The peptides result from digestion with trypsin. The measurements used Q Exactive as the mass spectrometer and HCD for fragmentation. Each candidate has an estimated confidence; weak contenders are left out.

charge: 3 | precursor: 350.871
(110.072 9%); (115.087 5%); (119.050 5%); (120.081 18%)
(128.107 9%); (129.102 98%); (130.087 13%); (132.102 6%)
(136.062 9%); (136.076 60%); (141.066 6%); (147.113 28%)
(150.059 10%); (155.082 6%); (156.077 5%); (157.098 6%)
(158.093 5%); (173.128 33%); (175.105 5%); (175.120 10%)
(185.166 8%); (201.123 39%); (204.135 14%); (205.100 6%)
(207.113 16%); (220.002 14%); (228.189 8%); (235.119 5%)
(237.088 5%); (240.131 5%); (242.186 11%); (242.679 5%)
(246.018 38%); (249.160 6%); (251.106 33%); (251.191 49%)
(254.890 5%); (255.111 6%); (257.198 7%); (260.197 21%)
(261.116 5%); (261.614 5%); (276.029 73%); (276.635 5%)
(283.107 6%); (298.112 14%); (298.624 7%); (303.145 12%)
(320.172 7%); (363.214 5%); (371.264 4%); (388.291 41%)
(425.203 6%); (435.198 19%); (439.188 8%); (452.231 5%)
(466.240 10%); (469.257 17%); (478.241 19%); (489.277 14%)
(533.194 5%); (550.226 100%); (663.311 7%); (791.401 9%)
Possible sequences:
#1 N(deam)RDYIIKK, probability 0.45
#2 none of these, probability 0.55
Peak assignments: y1 at 147.113; y3 at 388.291; y4^2 at 251.191; b4 at 550.226; b5 at 663.311; y1-H2O at 129.102; y1-NH3 at 130.087; y2-H2O at 257.198; y3-NH3 at 371.264; y4-NH3^2 at 242.679; b2-NH3 at 255.111; b4-NH3 at 533.194; internal-RDY at 435.198; immonium Y at 136.076